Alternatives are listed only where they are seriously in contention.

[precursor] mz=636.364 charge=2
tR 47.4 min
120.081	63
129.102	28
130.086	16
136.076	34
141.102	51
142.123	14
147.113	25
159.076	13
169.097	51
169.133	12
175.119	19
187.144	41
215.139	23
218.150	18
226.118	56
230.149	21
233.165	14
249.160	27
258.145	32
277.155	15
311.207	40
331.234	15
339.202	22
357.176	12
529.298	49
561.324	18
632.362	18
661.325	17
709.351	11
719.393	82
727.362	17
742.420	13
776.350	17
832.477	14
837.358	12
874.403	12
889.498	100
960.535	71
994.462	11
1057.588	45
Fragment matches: y1+ = 147.113; y2+ = 218.150; y3+ = 331.234; y5+ = 561.324; y6+ = 632.362; y7+ = 719.393; y8+ = 832.477; y9+ = 889.498; y10+ = 960.535; y11+ = 1057.588; y11++ = 529.298; b2+ = 215.139; y1-H2O+ = 129.102; y1-NH3+ = 130.086; a2+ = 187.144; int PA-CO = 141.102; int SA = 159.076; int PA = 169.097; int PAG = 226.118; int GIS = 258.145; int PAGI = 339.202
Rank 1: LTPAGISATEIAK, probability 0.99
Elemental formula: C56H98N14O19
Monoisotopic mass: 1270.7133 Da
Intensity explained: 68%
Protein: PR domain zinc finger protein 2 (PRDM2, Q13029)
Measured neutral mass: 1270.713 Da
Order not shown by the fragments: L1-T2, T9-E10

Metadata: In terms of species, the sample is from Homo sapiens. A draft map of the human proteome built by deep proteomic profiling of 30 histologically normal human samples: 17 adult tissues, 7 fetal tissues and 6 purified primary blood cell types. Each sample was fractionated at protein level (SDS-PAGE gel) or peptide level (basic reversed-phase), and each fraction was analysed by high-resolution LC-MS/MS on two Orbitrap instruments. Recorded for this sample: clinical group: histologically normal; time: adult; material: B cells; extract: basic reversed-phase peptide fractionation; method: basic reversed-phase fractionation, LTQ Orbitrap Elite; fraction: 09. Protease used: trypsin. Acquired with HCD fragmentation.